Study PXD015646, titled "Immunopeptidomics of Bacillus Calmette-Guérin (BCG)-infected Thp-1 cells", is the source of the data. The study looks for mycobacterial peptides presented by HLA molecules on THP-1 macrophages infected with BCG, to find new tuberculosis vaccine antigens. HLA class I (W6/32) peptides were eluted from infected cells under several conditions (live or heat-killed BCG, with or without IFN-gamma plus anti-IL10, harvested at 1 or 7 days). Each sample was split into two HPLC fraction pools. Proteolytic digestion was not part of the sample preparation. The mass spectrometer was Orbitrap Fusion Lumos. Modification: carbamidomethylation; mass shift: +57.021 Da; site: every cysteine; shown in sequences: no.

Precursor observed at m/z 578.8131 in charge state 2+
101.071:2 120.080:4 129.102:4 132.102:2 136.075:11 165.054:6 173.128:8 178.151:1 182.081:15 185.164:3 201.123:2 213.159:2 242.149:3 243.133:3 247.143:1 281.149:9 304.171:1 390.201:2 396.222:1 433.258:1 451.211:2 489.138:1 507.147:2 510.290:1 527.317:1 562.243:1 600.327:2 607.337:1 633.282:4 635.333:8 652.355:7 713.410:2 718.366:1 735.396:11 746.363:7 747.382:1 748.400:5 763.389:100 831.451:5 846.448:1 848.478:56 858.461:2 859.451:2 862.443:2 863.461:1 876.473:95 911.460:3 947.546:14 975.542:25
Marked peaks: 101.071 imm(Q) | 136.075 imm(Y) | 182.081 y1 | 185.164 int(IV-CO) | 213.159 int(IV) | 242.149 int(LQ) | 281.149 y2 | 451.211 b3 | 607.337 a5 | 635.333 b5 | 735.396 a6 | 746.363 b6-NH3 | 763.389 b6 | 848.478 a7 | 858.461 b7-H2O | 859.451 b7-NH3 | 876.473 b7 | 947.546 a8 | 975.542 b8
Best match: YMRALQIVY
Posterior probability: 0.99
Modified residues: none; Molecular formula: C54H85N13O13S; Calculated mass: 1155.6111 Da; Mass error: +0.5 ppm; Explained intensity: 83%; Backbone bonds with an ion: 5 of 8; Stretches of unproven order: Y1-R3, A4-L5